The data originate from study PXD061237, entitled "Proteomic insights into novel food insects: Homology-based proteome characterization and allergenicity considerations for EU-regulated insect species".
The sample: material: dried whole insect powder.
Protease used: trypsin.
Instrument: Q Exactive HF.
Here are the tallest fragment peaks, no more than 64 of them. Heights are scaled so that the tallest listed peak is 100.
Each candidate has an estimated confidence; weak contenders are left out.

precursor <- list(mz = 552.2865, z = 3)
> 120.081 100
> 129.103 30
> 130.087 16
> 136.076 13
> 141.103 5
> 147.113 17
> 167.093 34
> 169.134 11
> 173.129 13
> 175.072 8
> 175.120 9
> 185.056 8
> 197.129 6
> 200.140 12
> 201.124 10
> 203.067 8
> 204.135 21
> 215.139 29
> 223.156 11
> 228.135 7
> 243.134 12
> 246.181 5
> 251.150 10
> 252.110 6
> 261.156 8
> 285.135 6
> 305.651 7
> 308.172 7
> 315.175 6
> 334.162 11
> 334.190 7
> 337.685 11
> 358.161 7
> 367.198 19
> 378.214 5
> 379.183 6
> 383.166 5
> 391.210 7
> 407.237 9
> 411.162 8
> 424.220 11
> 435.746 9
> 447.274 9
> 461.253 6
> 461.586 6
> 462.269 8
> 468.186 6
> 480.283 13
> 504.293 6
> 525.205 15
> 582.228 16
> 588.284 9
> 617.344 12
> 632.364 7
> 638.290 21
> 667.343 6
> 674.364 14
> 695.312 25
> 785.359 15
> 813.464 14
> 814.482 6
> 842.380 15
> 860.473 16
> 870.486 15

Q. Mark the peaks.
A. 120.08 is F immonium, 129.10 is y(1)-18, 638.29 is b(6), 204.14 is y(2), 367.20 is y(3), 147.11 is y(1), 130.09 is y(1)-17, 525.21 is b(5), 870.49 is y(7), 785.36 is b(7), 674.36 is y(5), 136.08 is Y immonium, 480.28 is y(4), 200.14 is int(NL-28), 169.13 is int(PV-28), 337.69 is y(5)^2, 435.75 is y(7)^2, 588.28 is b(10)^2, 411.16 is b(4), 175.07 is a(2), 185.06 is b(2)-18, 462.27 is y(4)-18, 203.07 is b(2), 228.14 is int(NL), 308.17 is int(H[+57.0215]I), 391.21 is int(PVH[+57.0215]), 504.29 is int(PVH[+57.0215]I), 461.59 is y(11)^3 iso1, 197.13 is int(PV), 461.25 is y(11)^3, 252.11 is int(HN), 383.17 is a(4)

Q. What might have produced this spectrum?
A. {"DSAHNLFPVH[+57.0215]IYGK": "85%"}